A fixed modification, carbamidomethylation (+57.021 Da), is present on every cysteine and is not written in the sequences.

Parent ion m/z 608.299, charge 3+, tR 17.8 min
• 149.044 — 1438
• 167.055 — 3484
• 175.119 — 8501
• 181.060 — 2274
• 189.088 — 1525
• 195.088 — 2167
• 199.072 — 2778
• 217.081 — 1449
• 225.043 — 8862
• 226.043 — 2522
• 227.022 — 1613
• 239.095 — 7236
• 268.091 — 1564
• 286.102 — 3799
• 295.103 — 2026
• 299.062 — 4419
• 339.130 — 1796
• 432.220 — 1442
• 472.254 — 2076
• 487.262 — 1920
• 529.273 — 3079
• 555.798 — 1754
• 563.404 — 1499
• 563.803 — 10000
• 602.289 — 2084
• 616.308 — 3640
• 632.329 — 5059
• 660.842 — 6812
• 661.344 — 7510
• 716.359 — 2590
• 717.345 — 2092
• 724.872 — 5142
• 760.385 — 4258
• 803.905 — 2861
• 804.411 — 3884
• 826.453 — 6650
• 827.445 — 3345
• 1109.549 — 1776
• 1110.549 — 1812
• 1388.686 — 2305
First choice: ESSAQGHGSRPISPAADR [0.99]
Formula: C73H119N27O28 | Theoretical neutral mass: 1821.8718 Da | Protein's organism: Madurella mycetomatis | Observed mass: 1821.875 Da | Residues the ladder does not order: E1-S2, G8-I12, A15-D17
Marked peaks: y1 at 175.119; y4 at 432.220; y5 at 529.273; y6 at 616.308; y11++ at 563.803; y12++ at 632.329; y13++ at 660.842; y14++ at 724.872; y15++ at 760.385; y16++ at 803.905; b2 at 217.081; y14-NH3++ at 716.359; b2-H2O at 199.072; b3-H2O at 286.102; a2 at 189.088; precursor-H2O+++ at 602.289; internal-GH at 195.088; y13++ isotope at 661.344; y16++ isotope at 804.411

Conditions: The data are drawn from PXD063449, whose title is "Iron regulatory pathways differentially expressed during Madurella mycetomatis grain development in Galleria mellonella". Derived from Madurella mycetomatis. The sample: strain: MM55; material: mycelia; treatment: iron limitation; time: 7 days; medium: iron-deplete yeast nitrogen base with glucose and glutamine, pH 6.5; extract: SDS lysate, FASP tryptic digest. Digestion of the proteins employed trypsin. Instrument: Q Exactive (fragmentation by HCD).